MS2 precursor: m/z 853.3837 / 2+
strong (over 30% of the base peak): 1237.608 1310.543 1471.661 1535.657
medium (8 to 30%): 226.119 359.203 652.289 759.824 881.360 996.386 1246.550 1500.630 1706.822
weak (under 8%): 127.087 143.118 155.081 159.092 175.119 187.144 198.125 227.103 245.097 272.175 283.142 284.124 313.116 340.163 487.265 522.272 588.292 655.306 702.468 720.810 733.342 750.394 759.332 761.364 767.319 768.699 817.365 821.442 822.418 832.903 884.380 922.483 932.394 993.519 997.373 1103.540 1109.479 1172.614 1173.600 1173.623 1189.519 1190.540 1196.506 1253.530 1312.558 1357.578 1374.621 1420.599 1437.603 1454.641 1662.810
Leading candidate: GIPQGGSIDNDGSM[+15.9949]WR
Est. probability: 98%
Monoisotopic mass: 1704.7526 Da; Explained intensity: 67%; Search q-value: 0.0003; From protein: Maltoporin (lamB, A0A2J7LM08); Taxon: Enterobacter cloacae; Measured neutral mass: 1704.753 Da; Residues whose order the peaks leave open: G1-I2, P3-Q4, G12-W15
Explained peaks: 175.119: y1; 652.289: y5; 767.319: y6; 881.360: y7; 996.386: y8; 1109.479: y9; 1196.506: y10; 1253.530: y11; 1310.543: y12; 1535.657: y14; 588.292: y5-64; 817.365: y7-64; 932.394: y8-64; 1189.519: y11-64; 1246.550: y12-64; 1420.599: y13-18; 1471.661: y14-64; 759.332: y14-18^2; 759.824: y14-17^2; 143.118: a2; 198.125: int. PQ-28; 226.119: int. PQ; 283.142: int. PQG; 340.163: int. PQGG; 159.092: imm. W

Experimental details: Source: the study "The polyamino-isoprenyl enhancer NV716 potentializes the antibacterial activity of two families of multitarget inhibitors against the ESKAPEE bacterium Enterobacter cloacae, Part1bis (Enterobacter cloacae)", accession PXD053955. This one is from Enterobacter cloacae. Conditions of this sample: strain: ATCC 23355; material: cell lysate; extract: streptavidin enrichment of click-labelled proteins. Protease for the digest: trypsin. Acquired on Q Exactive Plus. Peaks come from MaxQuant's processed lists, in which most multiply charged fragments are given as 1+.